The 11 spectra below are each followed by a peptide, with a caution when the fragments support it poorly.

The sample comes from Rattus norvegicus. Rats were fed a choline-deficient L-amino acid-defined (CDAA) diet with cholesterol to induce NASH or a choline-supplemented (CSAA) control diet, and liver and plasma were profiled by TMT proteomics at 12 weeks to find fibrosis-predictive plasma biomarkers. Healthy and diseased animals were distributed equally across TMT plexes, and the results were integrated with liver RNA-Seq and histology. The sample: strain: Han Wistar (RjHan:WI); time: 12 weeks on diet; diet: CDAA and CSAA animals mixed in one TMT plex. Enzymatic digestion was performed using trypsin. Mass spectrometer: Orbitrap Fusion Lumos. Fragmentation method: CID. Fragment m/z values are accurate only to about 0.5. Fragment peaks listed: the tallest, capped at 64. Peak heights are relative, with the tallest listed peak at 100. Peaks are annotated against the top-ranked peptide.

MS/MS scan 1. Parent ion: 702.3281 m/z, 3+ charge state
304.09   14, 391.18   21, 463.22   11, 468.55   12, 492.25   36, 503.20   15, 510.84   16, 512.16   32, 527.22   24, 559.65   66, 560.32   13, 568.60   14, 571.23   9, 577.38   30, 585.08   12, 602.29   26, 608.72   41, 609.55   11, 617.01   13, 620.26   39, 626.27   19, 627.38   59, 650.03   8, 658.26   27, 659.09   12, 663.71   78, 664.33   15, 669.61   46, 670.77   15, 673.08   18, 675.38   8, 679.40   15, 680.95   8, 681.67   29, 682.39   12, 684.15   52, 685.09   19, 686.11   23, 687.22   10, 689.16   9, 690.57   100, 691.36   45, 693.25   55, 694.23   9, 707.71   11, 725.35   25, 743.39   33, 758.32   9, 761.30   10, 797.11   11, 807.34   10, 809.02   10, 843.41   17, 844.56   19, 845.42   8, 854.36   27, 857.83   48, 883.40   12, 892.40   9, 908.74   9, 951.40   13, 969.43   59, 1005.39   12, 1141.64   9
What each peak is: {"304.09": "y2", "391.18": "y3", "492.25": "y4", "620.26": "y5", "854.36": "y7", "969.43": "y8", "690.57": "y12^2", "725.35": "b4", "626.27": "b9^2", "743.39": "b11^2", "807.34": "b12^2", "857.83": "b13^2", "602.29": "y5-H2O", "627.38": "b4-H3PO4", "577.38": "b9-H3PO4^2", "758.32": "b12-H3PO4^2", "809.02": "b13-H3PO4^2", "892.40": "b14-H2O^2", "669.61": "p-H3PO4^3"}
Rank 1: [TMT6plex]-SQS[Phospho]LPNSLDYAQTSER (about even, 50%) / [TMT6plex]-S[Phospho]QSLPNSLDYAQTSER (about even, 40%)
The site of the modification is ambiguous.

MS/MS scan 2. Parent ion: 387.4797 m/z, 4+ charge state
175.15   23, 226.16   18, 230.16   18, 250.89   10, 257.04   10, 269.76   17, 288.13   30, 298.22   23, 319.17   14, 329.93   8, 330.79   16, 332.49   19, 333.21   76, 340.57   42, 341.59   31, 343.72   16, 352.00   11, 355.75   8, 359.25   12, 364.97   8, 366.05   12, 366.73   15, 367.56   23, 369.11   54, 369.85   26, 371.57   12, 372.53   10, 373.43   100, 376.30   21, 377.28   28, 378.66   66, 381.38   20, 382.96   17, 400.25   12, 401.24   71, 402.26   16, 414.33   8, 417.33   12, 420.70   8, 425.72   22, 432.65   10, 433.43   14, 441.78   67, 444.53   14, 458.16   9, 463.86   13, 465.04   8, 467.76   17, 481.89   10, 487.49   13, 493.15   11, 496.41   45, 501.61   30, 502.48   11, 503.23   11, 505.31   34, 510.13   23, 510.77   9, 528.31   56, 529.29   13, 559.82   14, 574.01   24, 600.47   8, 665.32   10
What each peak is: {"175.15": "y1", "288.13": "y2", "401.24": "y3", "441.78": "y8^2", "340.57": "y9^3", "400.25": "b2", "528.31": "b3", "665.32": "b4", "333.21": "b4^2", "505.31": "b8^2", "574.01": "b9^2", "496.41": "b8-H2O^2", "402.26": "y3+i", "529.29": "b3+i"}
Rank 1: [TMT6plex]-GLQHLSSGHLLR (almost certain, 99%)

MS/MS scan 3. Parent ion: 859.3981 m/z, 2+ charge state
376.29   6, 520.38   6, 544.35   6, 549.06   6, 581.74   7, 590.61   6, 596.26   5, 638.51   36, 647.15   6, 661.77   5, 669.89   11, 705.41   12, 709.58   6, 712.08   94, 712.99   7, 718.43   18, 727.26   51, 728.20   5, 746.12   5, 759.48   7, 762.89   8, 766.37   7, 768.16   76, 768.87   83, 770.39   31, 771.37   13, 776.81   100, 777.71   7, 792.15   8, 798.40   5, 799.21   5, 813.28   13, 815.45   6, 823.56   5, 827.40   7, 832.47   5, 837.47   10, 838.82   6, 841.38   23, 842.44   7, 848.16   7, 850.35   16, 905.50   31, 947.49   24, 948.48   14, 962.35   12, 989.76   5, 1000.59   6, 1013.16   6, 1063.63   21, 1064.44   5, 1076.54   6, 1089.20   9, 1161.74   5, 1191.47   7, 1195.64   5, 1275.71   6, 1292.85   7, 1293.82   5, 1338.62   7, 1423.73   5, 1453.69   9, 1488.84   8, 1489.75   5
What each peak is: {"813.28": "y7", "705.41": "b5", "792.15": "b6", "905.50": "b7", "962.35": "b8", "1076.54": "b9", "1191.47": "b10", "1338.62": "b11", "1453.69": "b12", "850.35": "p-H2O^2"}
Rank 1: [TMT6plex]-VGDGM[Oxidation]SLGNDFDVF (highly likely, 90%)

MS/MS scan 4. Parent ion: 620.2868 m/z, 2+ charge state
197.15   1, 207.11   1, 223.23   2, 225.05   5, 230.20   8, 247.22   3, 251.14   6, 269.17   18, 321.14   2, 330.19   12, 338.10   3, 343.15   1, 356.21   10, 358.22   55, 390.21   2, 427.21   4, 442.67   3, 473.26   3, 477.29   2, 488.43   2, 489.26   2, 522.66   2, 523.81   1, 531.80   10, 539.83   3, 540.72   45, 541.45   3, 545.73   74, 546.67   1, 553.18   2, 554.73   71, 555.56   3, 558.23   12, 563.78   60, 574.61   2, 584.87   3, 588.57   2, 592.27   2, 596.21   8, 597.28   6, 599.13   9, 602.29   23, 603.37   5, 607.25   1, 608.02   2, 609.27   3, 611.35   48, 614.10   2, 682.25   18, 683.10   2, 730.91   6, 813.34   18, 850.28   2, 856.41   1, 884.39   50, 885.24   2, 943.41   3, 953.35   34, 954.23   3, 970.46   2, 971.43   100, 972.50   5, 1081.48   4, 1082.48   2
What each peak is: {"269.17": "y2", "356.21": "y3", "427.21": "y4", "558.23": "y5", "850.28": "y7", "390.21": "b1", "682.25": "b3", "813.34": "b4", "884.39": "b5", "971.43": "b6", "554.73": "b7^2", "251.14": "y2-H2O", "338.10": "y3-H2O", "953.35": "b6-H2O", "943.41": "a6", "611.35": "p-H2O^2", "683.10": "b3+i", "885.24": "b5+i", "954.23": "b6-H2O+i", "972.50": "b6+i"}
Rank 1: [TMT6plex]-C[Carbamidomethyl]YEMASHL (almost certain, 99%)

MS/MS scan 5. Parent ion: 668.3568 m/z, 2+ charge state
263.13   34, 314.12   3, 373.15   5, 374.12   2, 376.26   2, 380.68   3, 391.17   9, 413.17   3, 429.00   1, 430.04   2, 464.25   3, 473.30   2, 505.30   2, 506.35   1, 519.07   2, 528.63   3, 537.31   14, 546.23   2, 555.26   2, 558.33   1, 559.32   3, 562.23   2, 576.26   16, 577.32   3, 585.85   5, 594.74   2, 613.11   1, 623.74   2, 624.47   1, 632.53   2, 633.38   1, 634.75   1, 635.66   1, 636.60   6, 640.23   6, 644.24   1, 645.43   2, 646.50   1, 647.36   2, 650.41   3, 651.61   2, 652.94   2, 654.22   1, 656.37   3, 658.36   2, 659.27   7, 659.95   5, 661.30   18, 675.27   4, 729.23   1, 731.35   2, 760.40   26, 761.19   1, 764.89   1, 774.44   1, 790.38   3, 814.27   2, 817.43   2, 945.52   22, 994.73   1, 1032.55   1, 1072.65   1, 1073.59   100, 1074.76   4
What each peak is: {"263.13": "y2", "391.17": "y3", "576.26": "y5", "675.27": "y6", "661.30": "b5", "760.40": "b6", "817.43": "b7", "945.52": "b8", "1073.59": "b9", "373.15": "y3-H2O", "559.32": "y5-NH3", "658.36": "y6-NH3", "577.32": "y5+i", "1074.76": "b9+i"}
Rank 1: [TMT6plex]-STGSVVGQQPF (almost certain, 99%)

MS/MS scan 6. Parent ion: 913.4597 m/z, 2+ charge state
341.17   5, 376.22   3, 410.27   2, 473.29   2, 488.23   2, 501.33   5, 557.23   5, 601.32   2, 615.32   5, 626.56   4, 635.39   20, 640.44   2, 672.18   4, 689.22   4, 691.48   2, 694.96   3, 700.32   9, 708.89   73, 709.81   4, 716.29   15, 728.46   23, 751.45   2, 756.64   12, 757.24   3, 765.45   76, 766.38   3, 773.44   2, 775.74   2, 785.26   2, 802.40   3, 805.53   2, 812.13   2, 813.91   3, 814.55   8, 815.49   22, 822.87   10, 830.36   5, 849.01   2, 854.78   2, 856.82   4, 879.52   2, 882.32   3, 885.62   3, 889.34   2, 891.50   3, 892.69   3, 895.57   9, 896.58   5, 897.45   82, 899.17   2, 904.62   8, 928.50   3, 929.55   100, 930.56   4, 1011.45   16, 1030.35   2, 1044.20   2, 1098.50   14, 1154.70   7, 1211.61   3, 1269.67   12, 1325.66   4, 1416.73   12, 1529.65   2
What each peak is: {"410.27": "y3", "557.23": "y4", "672.18": "y5", "897.45": "y7", "1011.45": "y8", "1098.50": "y9", "1211.61": "y10", "1325.66": "y11", "501.33": "b3", "615.32": "b4", "728.46": "b5", "815.49": "b6", "929.55": "b7", "1154.70": "b9", "1269.67": "b10", "1416.73": "b11", "879.52": "y7-H2O", "473.29": "a3", "700.32": "a5", "904.62": "p-H2O^2", "930.56": "b7+i"}
Rank 1: [TMT6plex]-ASLNLSNPQDFIDY (almost certain, 99%)

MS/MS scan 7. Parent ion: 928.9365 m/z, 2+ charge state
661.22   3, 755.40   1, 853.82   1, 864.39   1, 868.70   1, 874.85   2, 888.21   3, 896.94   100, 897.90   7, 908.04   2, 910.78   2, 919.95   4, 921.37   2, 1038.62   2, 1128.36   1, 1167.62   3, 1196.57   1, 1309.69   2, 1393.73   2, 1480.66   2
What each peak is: {"661.22": "y5", "1038.62": "y8", "1167.62": "y9", "1196.57": "b8", "1309.69": "b9", "919.95": "p-H2O^2"}
Rank 1: [TMT6plex]-M[Oxidation]SPEEFTEIMNQR (highly likely, 90%)

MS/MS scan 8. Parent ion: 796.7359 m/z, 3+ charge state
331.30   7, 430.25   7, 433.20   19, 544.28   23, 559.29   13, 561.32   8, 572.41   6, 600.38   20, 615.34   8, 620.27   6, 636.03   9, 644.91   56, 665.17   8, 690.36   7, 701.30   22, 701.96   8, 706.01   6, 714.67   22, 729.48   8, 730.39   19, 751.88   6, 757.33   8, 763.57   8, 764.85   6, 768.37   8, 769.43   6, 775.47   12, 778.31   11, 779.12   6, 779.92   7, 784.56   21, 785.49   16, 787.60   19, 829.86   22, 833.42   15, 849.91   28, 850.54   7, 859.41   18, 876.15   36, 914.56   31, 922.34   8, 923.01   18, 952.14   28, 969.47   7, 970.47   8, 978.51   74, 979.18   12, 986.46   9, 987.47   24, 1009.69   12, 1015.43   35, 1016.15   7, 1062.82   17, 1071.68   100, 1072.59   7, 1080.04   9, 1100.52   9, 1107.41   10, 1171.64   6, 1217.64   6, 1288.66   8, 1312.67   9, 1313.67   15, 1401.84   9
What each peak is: {"544.28": "y5", "615.34": "y6", "730.39": "y7", "859.41": "y8", "987.47": "y9", "1100.52": "y10", "1171.64": "y11", "778.31": "y15^2", "922.34": "y17^2", "833.42": "b5", "1217.64": "b9", "1288.66": "b10", "644.91": "b10^2", "1401.84": "b11", "701.30": "b11^2", "829.86": "b13^2", "1015.43": "b17^2", "1071.68": "b18^2", "1107.41": "b19^2", "969.47": "y9-H2O", "970.47": "y9-NH3", "636.03": "b10-H2O^2", "849.91": "y16-NH3^2 or y16-H2O^2"}
Rank 1: [TMT6plex]-ISDQC[Carbamidomethyl]PSSLAIQEN[Deamidated]ANALAR (almost certain, 98%)

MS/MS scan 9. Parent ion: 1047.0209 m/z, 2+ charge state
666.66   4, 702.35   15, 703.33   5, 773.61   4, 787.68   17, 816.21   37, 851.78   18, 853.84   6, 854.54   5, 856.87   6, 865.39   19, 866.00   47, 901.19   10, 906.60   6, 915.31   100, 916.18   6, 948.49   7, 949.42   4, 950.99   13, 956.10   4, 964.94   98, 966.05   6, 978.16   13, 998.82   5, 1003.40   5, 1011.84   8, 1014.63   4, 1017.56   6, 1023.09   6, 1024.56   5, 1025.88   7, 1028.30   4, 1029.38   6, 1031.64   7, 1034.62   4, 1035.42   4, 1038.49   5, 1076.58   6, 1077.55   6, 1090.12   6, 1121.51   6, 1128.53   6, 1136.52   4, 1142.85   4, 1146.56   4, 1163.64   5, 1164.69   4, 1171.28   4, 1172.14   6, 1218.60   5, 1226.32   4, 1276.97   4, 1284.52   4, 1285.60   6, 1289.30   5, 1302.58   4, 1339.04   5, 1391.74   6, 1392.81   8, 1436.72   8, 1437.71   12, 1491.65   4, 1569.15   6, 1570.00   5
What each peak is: {"1017.56": "y10", "1391.74": "y13", "702.35": "b4", "948.49": "b6", "1076.58": "b7", "1163.64": "b8", "1436.72": "b11", "787.68": "b12^2", "816.21": "b13^2", "865.39": "b14^2", "915.31": "b15^2", "964.94": "b16^2", "1128.53": "y11-NH3", "1146.56": "b8-NH3", "703.33": "b4+i", "949.42": "b6+i", "1164.69": "b8+i"}
Rank 1: [TMT6plex]-DIEDFVQSSGEHGVVVF (almost certain, 99%)

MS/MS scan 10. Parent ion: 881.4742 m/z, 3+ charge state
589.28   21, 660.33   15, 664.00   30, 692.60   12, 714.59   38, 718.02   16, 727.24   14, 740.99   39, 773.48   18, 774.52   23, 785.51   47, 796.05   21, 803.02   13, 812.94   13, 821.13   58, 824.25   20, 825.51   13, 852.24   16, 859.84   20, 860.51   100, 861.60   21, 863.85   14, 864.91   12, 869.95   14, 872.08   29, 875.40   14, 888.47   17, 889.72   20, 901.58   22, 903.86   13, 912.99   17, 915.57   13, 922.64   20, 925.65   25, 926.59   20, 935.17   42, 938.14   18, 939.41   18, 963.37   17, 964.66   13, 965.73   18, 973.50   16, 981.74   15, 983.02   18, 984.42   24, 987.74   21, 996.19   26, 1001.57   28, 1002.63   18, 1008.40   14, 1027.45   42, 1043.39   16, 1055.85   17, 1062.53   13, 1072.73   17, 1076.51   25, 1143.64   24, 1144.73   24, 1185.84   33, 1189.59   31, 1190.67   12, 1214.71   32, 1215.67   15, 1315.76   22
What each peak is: {"660.33": "y6", "773.48": "y7", "888.47": "y8", "1001.57": "y9", "1072.73": "y10", "1143.64": "y11", "1214.71": "y12", "1315.76": "y13", "889.72": "y17^2", "963.37": "b7", "1076.51": "b8", "1189.59": "b9", "664.00": "b10^2", "714.59": "b11^2", "785.51": "b13^2", "821.13": "b14^2", "935.17": "b16^2", "1185.84": "b21^2", "740.99": "b12-H2O^2", "589.28": "b3 or y5", "1027.45": "y20^2 or b18^2", "875.40": "p-H2O^3", "1002.63": "y9+i", "1190.67": "b9+i", "1215.67": "y12+i"}
Rank 1: [TMT6plex]-AC[Carbamidomethyl]QGMSVIIHTAAALDIAGFLPR at M+1 (almost certain, 99%)

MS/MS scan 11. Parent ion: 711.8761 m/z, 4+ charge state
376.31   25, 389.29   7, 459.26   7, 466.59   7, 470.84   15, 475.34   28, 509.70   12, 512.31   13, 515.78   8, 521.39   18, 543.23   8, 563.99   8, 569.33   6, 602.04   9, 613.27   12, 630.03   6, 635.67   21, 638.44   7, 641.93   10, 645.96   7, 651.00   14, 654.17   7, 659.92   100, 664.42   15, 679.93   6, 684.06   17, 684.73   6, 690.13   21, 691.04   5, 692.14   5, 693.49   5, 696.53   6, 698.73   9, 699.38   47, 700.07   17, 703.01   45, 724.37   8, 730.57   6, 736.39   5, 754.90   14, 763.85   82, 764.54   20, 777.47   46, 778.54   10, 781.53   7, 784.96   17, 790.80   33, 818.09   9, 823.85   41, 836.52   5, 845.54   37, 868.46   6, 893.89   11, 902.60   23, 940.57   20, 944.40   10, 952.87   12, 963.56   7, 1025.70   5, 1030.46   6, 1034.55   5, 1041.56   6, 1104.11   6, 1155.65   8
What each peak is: {"376.31": "y1", "475.34": "y2", "638.44": "y3", "868.46": "y5", "641.93": "y7^2", "699.38": "y8^2", "763.85": "y9^2", "509.70": "y9^3", "845.54": "y10^2", "563.99": "y10^3", "902.60": "y11^2", "602.04": "y11^3", "952.87": "y12^2", "1034.55": "y13^2", "690.13": "y13^3", "664.42": "b4", "777.47": "b5", "940.57": "b6", "470.84": "b6^2", "1041.56": "b7", "1155.65": "b8", "659.92": "b9^2", "724.37": "b10^2", "1104.11": "b15^2", "736.39": "y4-NH3", "754.90": "y9-H2O^2", "836.52": "y10-H2O^2", "651.00": "b9-H2O^2", "778.54": "b5+i"}
Rank 1: [TMT6plex]-YGTLIYTNYEN[Deamidated]GK[TMT6plex]DDYVK[TMT6plex] (almost certain, 98%)